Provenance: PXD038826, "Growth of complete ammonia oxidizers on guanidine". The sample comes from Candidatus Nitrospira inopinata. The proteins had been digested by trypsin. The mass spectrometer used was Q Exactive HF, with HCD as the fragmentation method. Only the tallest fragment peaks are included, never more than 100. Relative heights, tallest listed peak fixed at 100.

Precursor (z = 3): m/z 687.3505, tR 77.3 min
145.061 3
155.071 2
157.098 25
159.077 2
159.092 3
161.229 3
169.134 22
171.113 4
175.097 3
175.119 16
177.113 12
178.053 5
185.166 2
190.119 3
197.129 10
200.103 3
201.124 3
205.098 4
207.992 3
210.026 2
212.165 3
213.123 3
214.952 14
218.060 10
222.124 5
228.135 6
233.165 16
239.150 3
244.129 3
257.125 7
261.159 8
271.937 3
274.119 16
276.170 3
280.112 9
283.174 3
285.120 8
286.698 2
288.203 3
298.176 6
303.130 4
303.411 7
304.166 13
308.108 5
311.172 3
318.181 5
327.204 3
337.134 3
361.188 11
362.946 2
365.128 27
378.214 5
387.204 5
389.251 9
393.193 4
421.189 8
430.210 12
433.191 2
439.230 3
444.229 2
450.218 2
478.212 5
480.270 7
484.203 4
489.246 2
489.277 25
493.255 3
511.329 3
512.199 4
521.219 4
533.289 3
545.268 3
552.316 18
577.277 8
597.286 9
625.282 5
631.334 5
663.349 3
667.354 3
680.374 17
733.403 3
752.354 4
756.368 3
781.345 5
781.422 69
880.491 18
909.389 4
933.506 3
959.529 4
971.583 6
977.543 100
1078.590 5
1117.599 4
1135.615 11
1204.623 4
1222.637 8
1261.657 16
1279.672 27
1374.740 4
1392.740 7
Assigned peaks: int. GS at 145.061, b1 at 157.098, int. GT at 159.077, int. PV-28 at 169.134, int. IG at 171.113, y1 at 175.119, int. PV at 197.129, int. VT at 201.124, int. FG at 205.098, int. GC(+57.02) at 218.060, int. FI-28 at 233.165, int. FI at 261.159, a2 at 276.170, int. C(+57.02)F-28 at 280.112, y2 at 288.203, int. TPV at 298.176, int. GSGT at 303.130, b2 at 304.166, int. C(+57.02)F at 308.108, int. FIG at 318.181, b3 at 361.188, int. FGC(+57.02) at 365.128, y3 at 389.251, int. C(+57.02)FI at 421.189, int. GC(+57.02)FI at 478.212, y8-18(2+) at 480.270, y8(2+) at 489.277, int. FGC(+57.02)F at 512.199, b4 at 521.219, y4 at 552.316, y12-18(2+) at 631.334, y5-17 at 663.349, y5 at 680.374, y6 at 781.422, y7 at 880.491, y8-18 at 959.529, y8 at 977.543, y9 at 1078.590, y10-18 at 1117.599, y10 at 1135.615, y11-18 at 1204.623, y11 at 1222.637, y12-18 at 1261.657, y12 at 1279.672, y13-18 at 1374.740, y13 at 1392.740
Candidates:
1. (+43.01)-LFGC(+57.02)FIGSGTPVTQYTIR (very likely, 85%)
2. none of these (long shot, 15%)
Calculated mass: 2059.0197 Da
Precursor error: +4.8 ppm
Backbone bonds with an ion: 17 of 17
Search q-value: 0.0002
Protein's organism: Candidatus Nitrospira
Precursor neutral mass: 2059.030 Da